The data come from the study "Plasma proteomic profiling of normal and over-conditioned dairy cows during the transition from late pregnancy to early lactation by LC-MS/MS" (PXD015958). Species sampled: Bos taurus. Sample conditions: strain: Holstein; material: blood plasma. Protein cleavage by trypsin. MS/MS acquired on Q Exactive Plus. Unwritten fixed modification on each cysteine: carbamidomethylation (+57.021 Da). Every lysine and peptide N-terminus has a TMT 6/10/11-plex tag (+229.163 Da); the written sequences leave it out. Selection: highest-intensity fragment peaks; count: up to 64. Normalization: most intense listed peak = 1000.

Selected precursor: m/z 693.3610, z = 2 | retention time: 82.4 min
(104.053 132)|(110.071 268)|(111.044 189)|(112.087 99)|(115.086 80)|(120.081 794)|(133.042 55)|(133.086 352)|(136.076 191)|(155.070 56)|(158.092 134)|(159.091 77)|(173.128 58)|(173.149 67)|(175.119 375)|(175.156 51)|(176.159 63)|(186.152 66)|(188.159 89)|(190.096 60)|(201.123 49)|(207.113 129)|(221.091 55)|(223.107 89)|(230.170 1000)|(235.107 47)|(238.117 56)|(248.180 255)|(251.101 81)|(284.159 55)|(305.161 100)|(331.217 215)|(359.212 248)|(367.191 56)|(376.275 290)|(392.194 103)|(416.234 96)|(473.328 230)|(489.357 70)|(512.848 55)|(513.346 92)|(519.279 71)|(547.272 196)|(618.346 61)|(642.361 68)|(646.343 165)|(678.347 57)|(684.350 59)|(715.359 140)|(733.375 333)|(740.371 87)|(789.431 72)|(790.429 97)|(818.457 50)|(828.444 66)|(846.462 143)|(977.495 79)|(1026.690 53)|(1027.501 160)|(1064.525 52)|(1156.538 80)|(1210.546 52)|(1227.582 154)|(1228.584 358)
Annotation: y1 at 175.119 | y6 at 740.371 | y9 at 1027.501 | b1 at 359.212 | b2 at 416.234 | b3 at 547.272 | b4 at 646.343 | b5 at 733.375 | b6 at 846.462 | b7 at 977.495 | b8 at 1064.525 | y1-NH3 at 158.092 | y2-NH3 at 305.161 | y3-NH3 at 392.194 | b5-H2O at 715.359 | b6-H2O at 828.444 | a1 at 331.217 | a3 at 519.279 | a4 at 618.346 | a6 at 818.457 | precursor-H2O++ at 684.350 | int SI-CO at 173.128 | int SI at 201.123 | int SF-CO at 207.113 | int SF at 235.107 | M immonium at 104.053 | R-NH3 immonium at 112.087 | F immonium at 120.081 | intact tag at 230.170
First choice: EGMVSIMSFR, 0.99
PTMs: only the fixed ones | Elemental formula: C57[13C]4H101N14[15N]O17S2 | Precursor error: +2.1 ppm | Intensity explained: 56% | Cleavages seen: 9 of 9 | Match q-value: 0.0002 | Organism: Bos taurus